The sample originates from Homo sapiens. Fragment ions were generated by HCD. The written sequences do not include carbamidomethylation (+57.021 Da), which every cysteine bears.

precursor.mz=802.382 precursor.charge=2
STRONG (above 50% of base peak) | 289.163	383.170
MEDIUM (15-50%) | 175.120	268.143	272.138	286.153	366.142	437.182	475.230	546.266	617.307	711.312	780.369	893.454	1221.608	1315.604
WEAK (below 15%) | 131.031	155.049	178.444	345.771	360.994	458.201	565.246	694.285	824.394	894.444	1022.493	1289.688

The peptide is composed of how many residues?
14 residues long.

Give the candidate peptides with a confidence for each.
[Gln->pyro-Glu]-QRDAQELYAAGENR (confidence 99%)

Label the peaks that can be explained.
175.120: y(1), 289.163: y(2), 475.230: y(4), 546.266: y(5), 617.307: y(6), 780.369: y(7), 893.454: y(8), 1022.493: y(9), 1221.608: y(11), 268.143: b(2), 383.170: b(3), 711.312: b(6), 824.394: b(7), 1315.604: b(12), 272.138: y(2)-NH3, 458.201: y(4)-NH3, 366.142: b(3)-NH3, 437.182: b(4)-NH3, 565.246: b(5)-NH3, 694.285: b(6)-NH3

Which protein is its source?
Annexin A11 (ANXA11, P50995), residues 358 to 371.

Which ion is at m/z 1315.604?
That peak, m/z 1315.604, is b(12): the first 12 residues (QRDAQELYAAGE), charge 1+.